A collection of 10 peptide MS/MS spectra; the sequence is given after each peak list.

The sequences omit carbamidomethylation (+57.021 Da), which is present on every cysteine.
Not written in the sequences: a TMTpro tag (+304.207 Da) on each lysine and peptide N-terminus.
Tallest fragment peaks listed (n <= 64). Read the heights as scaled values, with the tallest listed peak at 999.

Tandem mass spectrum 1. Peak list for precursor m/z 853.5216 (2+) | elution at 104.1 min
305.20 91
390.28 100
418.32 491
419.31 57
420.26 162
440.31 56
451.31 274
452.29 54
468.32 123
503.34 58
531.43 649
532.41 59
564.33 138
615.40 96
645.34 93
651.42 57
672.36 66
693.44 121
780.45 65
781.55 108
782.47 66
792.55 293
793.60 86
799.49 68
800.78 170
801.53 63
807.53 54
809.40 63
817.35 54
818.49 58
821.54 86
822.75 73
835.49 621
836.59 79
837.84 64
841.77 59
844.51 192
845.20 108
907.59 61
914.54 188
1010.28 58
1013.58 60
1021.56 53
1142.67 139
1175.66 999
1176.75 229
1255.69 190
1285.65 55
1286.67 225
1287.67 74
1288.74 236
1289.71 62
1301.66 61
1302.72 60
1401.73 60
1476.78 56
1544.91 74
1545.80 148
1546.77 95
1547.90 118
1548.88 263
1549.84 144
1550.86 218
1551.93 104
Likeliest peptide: LLPGNDVEIK, very high, 99%
Assignments: 390.28 = a1 | 418.32 = b1 | 419.31 = b1 iso1 | 451.31 = y1 | 452.29 = y1 iso1 | 503.34 = a2 | 531.43 = b2 | 532.41 = b2 iso1 | 564.33 = y2 | 645.34 = y9 2+ | 693.44 = y3 | 781.55 = b5-H2O | 792.55 = y4 | 793.60 = y4 iso1 | 799.49 = b5 | 844.51 = parent-H2O 2+ | 907.59 = y5 | 914.54 = b6 | 1013.58 = b7 | 1021.56 = y6 | 1142.67 = b8 | 1175.66 = y8 | 1176.75 = y8 iso1 | 1255.69 = b9 | 1288.74 = y9 | 1289.71 = y9 iso1

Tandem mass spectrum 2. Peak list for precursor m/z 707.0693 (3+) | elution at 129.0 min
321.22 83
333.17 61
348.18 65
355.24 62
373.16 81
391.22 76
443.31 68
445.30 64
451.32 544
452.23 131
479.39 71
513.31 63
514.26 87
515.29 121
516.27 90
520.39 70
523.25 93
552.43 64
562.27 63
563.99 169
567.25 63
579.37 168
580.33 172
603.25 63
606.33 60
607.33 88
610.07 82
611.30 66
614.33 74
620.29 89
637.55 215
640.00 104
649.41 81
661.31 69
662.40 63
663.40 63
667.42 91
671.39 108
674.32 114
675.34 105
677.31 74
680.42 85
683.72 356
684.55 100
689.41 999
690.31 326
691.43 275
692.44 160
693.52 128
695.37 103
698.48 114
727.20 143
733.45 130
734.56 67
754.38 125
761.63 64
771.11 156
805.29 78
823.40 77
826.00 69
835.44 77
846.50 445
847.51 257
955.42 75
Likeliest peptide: DSLILPFQFSSEK, very high, 99%
Assignments: 451.32 = y1 | 452.23 = y1 iso1 | 515.29 = y6 2+ | 562.27 = y2-H2O | 580.33 = y2 | 610.07 = b8 2+ | 620.29 = b3 | 637.55 = y8 2+ | 649.41 = y3-H2O | 667.42 = y3 | 674.32 = b9-H2O 2+ | 683.72 = b9 2+ | 727.20 = b10 2+ | 733.45 = b4 | 734.56 = b4 iso1 | 754.38 = y4 | 826.00 = b12-H2O 2+ | 846.50 = b5 | 847.51 = b5 iso1

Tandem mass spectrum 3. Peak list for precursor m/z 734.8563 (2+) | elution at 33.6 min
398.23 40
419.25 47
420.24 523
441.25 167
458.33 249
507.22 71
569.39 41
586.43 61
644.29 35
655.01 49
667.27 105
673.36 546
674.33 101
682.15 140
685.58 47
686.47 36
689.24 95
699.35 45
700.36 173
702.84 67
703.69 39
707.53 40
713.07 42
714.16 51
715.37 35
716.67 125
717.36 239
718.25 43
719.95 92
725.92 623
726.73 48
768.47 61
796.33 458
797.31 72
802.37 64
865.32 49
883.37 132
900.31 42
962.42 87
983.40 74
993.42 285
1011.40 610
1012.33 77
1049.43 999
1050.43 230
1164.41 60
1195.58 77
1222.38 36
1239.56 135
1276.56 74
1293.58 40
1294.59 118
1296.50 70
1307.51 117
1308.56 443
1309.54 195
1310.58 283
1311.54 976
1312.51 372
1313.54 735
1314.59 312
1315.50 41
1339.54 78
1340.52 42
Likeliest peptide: DSCESQPSVR, very high, 99%
Assignments: 420.24 = b1 | 441.25 = y4-NH3 | 458.33 = y4 | 507.22 = b2 | 569.39 = y5-NH3 | 586.43 = y5 | 667.27 = b3 | 673.36 = y6 | 674.33 = y6 iso1 | 725.92 = parent-H2O 2+ | 768.47 = a4 | 796.33 = b4 | 797.31 = b4 iso1 | 802.37 = y7 | 865.32 = b5-H2O | 883.37 = b5 | 962.42 = y8 | 983.40 = a6 | 993.42 = b6-H2O | 1011.40 = b6 | 1012.33 = b6 iso1 | 1049.43 = y9 | 1050.43 = y9 iso1 | 1195.58 = b8 | 1276.56 = b9-H2O | 1294.59 = b9

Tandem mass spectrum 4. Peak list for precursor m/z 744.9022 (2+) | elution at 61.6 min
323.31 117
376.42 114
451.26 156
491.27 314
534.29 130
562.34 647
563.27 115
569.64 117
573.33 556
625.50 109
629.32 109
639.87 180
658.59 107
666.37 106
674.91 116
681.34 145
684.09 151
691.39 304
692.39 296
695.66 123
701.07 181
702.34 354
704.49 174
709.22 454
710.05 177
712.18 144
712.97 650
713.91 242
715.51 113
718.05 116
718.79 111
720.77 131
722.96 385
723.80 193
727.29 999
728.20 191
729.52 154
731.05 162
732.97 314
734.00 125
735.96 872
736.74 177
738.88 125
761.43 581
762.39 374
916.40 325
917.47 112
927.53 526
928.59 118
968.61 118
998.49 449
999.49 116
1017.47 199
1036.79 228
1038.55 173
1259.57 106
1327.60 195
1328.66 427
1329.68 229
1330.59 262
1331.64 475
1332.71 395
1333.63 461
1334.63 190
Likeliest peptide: GEAPGAETPSLR, high, 90%
Assignments: 491.27 = b2 | 534.29 = a3 | 562.34 = b3 | 563.27 = b3 iso1 | 573.33 = y5 | 702.34 = y6 | 735.96 = parent-H2O 2+ | 916.40 = b7 | 917.47 = b7 iso1 | 927.53 = y9 | 928.59 = y9 iso1 | 998.49 = y10 | 1017.47 = b8

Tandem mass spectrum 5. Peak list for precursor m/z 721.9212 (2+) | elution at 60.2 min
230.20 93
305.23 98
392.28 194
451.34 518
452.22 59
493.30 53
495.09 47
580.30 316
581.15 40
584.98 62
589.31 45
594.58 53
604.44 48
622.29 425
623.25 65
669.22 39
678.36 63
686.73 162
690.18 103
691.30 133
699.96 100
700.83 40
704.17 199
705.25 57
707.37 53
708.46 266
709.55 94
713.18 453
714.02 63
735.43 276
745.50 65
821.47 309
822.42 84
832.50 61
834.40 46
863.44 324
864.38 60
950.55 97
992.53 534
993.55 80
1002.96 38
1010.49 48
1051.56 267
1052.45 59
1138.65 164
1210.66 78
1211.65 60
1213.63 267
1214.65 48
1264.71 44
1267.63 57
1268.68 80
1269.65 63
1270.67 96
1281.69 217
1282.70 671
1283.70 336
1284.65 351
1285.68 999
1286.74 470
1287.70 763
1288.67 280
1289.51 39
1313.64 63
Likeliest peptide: STELQEK, very high, 99%
Assignments: 392.28 = b1 | 451.34 = y1 | 452.22 = y1 iso1 | 493.30 = b2 | 580.30 = y2 | 581.15 = y2 iso1 | 604.44 = b3-H2O | 622.29 = b3 | 623.25 = b3 iso1 | 691.30 = y3-NH3 | 707.37 = a4 | 708.46 = y3 | 709.55 = y3 iso1 | 713.18 = parent-H2O 2+ | 735.43 = b4 | 821.47 = y4 | 822.42 = y4 iso1 | 863.44 = b5 | 864.38 = b5 iso1 | 950.55 = y5 | 992.53 = b6 | 993.55 = b6 iso1 | 1051.56 = y6 | 1052.45 = y6 iso1

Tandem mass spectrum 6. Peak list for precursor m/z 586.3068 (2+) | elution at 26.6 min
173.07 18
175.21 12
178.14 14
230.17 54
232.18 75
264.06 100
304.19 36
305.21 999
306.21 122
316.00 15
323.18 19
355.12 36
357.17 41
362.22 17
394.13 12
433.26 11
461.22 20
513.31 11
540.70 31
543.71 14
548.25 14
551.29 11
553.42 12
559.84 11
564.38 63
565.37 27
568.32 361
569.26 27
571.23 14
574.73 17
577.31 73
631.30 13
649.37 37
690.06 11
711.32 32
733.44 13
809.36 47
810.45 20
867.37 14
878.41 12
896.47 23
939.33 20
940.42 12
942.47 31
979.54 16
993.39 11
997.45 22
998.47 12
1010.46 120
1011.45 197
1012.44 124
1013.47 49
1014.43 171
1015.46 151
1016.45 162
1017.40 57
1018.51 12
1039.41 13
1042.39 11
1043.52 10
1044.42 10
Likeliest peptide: GVSTCSTR, high, 90%
Assignments: 461.22 = b2 | 577.31 = parent-H2O 2+ | 649.37 = b4 | 711.32 = y6 | 809.36 = b5 | 896.47 = b6 | 997.45 = b7 | 998.47 = b7 iso1

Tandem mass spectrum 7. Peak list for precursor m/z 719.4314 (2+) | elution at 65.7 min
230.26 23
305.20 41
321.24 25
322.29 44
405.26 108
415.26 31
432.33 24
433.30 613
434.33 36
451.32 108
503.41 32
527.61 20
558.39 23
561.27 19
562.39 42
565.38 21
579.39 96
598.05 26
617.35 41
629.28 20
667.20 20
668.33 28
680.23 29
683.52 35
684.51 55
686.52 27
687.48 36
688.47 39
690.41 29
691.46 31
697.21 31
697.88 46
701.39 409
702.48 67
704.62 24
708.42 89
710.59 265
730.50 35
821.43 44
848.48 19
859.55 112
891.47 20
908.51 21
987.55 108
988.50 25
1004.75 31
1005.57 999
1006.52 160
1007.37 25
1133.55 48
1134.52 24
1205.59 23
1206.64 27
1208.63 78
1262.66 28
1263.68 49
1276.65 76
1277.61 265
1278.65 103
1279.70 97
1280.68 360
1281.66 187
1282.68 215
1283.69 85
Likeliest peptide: QPSLEQK, very high, 99%
Assignments: 405.26 = a1 | 433.30 = b1 | 451.32 = y1 | 503.41 = y6 2+ | 562.39 = y2-NH3 | 579.39 = y2 | 617.35 = b3 | 690.41 = y3-H2O | 691.46 = y3-NH3 | 708.42 = y3 | 710.59 = parent-H2O 2+ | 730.50 = b4 | 821.43 = y4 | 859.55 = b5 | 891.47 = y5-NH3 | 908.51 = y5 | 987.55 = b6 | 1005.57 = y6 | 1006.52 = y6 iso1

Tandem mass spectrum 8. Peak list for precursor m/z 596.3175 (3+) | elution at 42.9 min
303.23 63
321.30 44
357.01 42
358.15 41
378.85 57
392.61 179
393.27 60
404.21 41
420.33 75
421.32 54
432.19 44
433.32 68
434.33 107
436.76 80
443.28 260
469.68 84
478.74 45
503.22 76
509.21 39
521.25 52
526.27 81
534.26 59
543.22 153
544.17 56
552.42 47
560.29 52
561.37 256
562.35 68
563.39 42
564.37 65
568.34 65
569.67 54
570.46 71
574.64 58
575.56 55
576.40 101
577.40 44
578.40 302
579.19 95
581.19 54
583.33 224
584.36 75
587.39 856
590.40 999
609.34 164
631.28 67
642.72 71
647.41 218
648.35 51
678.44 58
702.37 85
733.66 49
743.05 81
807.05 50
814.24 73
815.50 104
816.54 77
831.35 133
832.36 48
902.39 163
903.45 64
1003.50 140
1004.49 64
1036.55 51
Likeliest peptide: VTAAHTAEAQAEAGR, very high, 99%
Assignments: 303.23 = y3 | 392.61 = b5 2+ | 404.21 = b1 | 432.19 = y4 | 443.28 = b6 2+ or y9-NH3 2+ | 469.68 = b7-H2O 2+ | 478.74 = b7 2+ | 503.22 = y5 | 543.22 = b8 2+ | 576.40 = b3 | 577.40 = b3 iso1 | 578.40 = b9 2+ | 590.40 = parent-H2O 3+ | 631.28 = y6 | 647.41 = b4 | 648.35 = b4 iso1 | 678.44 = b11 2+ | 702.37 = y7 | 743.05 = b12 2+ | 807.05 = b14 2+ | 831.35 = y8 | 832.36 = y8 iso1 | 902.39 = y9 | 903.45 = y9 iso1 | 1003.50 = y10 | 1004.49 = y10 iso1

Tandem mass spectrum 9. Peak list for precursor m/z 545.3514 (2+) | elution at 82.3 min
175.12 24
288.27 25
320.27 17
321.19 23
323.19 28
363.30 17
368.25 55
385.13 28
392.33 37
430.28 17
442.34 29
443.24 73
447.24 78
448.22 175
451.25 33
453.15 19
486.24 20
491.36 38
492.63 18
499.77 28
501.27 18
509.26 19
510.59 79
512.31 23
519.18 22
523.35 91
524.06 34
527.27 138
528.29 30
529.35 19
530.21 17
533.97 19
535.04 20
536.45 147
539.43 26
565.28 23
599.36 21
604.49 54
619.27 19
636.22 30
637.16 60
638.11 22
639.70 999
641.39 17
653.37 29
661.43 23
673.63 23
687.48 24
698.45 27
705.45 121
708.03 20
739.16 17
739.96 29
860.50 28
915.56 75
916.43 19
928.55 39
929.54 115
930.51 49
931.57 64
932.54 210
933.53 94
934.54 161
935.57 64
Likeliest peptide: SVLTPLR, high, 90%
Assignments: 175.12 = y1 | 288.27 = y2 | 368.25 = y3-NH3 | 392.33 = b1 | 491.36 = b2 | 536.45 = parent-H2O 2+ | 599.36 = y5 | 604.49 = b3 | 687.48 = b4-H2O | 698.45 = y6 | 705.45 = b4 | 915.56 = b6 | 916.43 = b6 iso1

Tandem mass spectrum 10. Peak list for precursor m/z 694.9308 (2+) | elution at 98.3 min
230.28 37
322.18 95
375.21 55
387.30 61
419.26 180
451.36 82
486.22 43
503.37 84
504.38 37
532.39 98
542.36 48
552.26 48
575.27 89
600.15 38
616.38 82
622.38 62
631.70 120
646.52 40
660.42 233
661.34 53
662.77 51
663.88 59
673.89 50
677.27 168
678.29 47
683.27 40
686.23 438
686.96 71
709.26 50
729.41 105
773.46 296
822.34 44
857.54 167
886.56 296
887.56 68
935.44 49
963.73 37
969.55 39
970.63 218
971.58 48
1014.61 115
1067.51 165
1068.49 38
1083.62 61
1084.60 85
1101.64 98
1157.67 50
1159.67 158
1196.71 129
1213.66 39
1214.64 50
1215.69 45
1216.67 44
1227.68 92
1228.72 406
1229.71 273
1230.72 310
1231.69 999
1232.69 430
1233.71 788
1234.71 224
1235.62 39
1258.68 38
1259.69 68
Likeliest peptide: NLQLIQSIR, very high, 99%
Assignments: 375.21 = y3 | 419.26 = b1 | 486.22 = y4-NH3 | 503.37 = y4 | 532.39 = b2 | 616.38 = y5 | 660.42 = b3 | 661.34 = b3 iso1 | 686.23 = parent-H2O 2+ | 729.41 = y6 | 773.46 = b4 | 857.54 = y7 | 886.56 = b5 | 887.56 = b5 iso1 | 970.63 = y8 | 971.58 = y8 iso1 | 1014.61 = b6 | 1083.62 = b7-H2O | 1084.60 = b7-NH3 | 1101.64 = b7 | 1196.71 = b8-H2O | 1214.64 = b8 | 1215.69 = b8 iso1

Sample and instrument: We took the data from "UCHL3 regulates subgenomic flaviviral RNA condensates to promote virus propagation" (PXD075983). Sample source (organism): Homo sapiens. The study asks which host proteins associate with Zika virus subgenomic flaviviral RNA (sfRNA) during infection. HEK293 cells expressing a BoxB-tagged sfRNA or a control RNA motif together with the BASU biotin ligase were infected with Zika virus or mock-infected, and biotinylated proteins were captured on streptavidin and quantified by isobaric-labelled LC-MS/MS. The sample: strain: HEK293; material: streptavidin pulldown of cell lysate; extract: biotinylated proteins (BASU proximity labelling, streptavidin enrichment); mixed conditions: ZIKV sfRNA-BoxB or control RNA motif, Zika virus or mock infection. Proteolysis was carried out with trypsin. Instrument = Q Exactive HF; fragmentation = CID. Fragments were measured at unit resolution, so match them within 0.5 m/z.